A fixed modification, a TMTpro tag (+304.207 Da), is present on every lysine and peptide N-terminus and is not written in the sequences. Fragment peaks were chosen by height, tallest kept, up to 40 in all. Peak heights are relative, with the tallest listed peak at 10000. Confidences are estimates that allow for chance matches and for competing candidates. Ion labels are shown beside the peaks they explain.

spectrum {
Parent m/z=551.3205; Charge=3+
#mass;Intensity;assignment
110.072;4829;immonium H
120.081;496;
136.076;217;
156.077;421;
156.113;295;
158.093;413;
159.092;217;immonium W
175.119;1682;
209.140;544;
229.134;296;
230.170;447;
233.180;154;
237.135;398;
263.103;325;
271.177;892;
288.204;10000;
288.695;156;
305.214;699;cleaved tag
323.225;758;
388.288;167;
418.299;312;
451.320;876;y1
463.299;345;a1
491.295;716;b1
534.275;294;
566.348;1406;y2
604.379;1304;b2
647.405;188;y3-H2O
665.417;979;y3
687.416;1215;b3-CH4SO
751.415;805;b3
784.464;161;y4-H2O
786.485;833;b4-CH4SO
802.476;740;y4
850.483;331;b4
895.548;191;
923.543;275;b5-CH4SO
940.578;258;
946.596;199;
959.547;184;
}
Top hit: WLM[+15.9949]VHVDK
Posterior probability: 99%
Other possibilities: none found
Elemental formula: C64[13C]14H124N14[15N]4O18S | Calculated monoisotopic mass: 1650.9413 Da | From protein: Ubiquitin carboxyl-terminal hydrolase 47 (USP47, Q96K76) | Species: Homo sapiens | Residues whose order the peaks leave open: none

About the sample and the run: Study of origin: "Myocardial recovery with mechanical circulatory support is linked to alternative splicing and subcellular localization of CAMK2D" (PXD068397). Species: Homo sapiens. The digestion used trypsin. MS/MS acquired on Q Exactive HF-X. The software merged each recognised isotope cluster into one peak at charge 1.